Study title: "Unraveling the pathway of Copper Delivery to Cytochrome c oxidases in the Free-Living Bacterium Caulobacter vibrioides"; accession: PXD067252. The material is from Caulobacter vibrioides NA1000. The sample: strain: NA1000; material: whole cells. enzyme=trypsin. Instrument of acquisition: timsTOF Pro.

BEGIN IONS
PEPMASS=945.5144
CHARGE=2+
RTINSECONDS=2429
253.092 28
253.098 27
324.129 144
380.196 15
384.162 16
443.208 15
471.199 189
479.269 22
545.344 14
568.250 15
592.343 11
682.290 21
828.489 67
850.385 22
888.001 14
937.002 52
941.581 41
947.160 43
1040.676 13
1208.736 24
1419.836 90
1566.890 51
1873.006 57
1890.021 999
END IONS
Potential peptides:
  DHAFPNPAVLPSVVVTAR [confident]
Chemical formula: C86H136N24O24; Precursor error: -0.9 ppm; Bond coverage: 10 of 17; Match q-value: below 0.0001; Source protein: Probable branched-chain-amino-acid aminotransferase (CCNA_01818, A0A0H3CAD9); Species: Caulobacter vibrioides; Observed mass: 1889.014 Da; Order taken from the database: P7-A8, P11-V13, V14-R18
Ions assigned: 253.092 [b2], 324.129 [b3], 380.196 [internal PNPA], 471.199 [b4], 545.344 [y5], 568.250 [b5], 592.343 [internal PNPAVL], 682.290 [b6], 828.489 [y8], 850.385 [b8], 888.001 [y17^2], 937.002 [precursor-NH3^2], 941.581 [y9], 1208.736 [y12], 1419.836 [y14], 1566.890 [y15], 1890.021 [precursor]